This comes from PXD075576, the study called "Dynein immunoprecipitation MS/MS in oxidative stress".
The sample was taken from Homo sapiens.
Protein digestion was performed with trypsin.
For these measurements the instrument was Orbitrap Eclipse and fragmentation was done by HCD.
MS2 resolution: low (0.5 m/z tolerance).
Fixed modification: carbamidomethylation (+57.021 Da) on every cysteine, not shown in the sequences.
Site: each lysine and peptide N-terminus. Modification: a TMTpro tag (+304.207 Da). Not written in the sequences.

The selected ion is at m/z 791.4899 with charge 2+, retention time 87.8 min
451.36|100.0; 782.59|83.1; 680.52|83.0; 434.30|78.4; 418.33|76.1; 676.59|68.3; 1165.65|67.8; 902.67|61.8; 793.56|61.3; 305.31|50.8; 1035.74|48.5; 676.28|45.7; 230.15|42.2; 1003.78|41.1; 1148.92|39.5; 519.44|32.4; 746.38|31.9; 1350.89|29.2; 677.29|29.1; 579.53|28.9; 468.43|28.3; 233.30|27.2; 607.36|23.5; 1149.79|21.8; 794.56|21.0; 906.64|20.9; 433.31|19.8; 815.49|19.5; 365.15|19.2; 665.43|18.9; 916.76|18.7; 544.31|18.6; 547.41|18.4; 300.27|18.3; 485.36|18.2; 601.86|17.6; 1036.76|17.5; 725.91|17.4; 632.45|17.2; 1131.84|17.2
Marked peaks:
mz,ion
451.36,y1
579.53,y2
680.52,y3
793.56,y4
906.64,y5
1035.74,y6
1148.92,y7
434.30,b1
547.41,b2
676.59,b3
902.67,b5
1003.78,b6
1131.84,b7
433.31,y1-H2O
519.44,a2
782.59,parent-H2O²⁺
794.56,y4 M+1
1036.76,y6 M+1
1149.79,y7 M+1
Matches:
* EIEILTQK (confidence 99%)
PTMs: only the fixed ones
Monoisotopic mass: 1580.9635 Da
Share of listed intensity explained: 58%
Bond coverage: 7 of 7
Organism: Homo sapiens
Order not fixed by the main ion series: none